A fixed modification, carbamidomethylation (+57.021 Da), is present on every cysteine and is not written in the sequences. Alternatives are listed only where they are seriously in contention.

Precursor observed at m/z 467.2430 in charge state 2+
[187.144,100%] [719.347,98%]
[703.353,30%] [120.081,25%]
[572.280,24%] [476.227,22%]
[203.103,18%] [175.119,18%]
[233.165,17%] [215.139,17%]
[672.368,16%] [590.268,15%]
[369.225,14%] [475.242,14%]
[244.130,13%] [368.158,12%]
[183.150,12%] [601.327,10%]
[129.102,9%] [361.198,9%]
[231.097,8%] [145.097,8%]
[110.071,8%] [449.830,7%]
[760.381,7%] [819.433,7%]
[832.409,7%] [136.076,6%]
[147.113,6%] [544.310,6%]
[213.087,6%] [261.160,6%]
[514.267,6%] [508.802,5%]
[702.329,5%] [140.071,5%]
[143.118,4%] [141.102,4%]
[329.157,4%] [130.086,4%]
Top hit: TLFGRDPQ
Certainty: highly likely
Alternative assignments: none in contention
Modifications: none | Monoisotopic mass: 932.4716 Da | Precursor mass error: -0.1 ppm | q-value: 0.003 | Protein: Dihydrofolate synthase/folylpolyglutamate synthase (folC, I6Y0R5) | Protein positions: 480-487 | Precursor neutral mass: 932.471 Da
Identified fragments: 244.130: y2, 572.280: y5, 719.347: y6, 215.139: b2, 702.329: y6-NH3, 187.144: a2, 213.087: internal DP, 233.165: internal LF-CO, 261.160: internal LF, 329.157: internal GRD, 361.198: internal FGR, 476.227: internal FGRD, 120.081: Imm-F

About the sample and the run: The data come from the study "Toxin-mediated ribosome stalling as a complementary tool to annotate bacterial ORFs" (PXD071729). The sample derives from Mycobacterium tuberculosis H37Rv. Proteolysis was carried out with trypsin. For these measurements the instrument was Orbitrap Eclipse.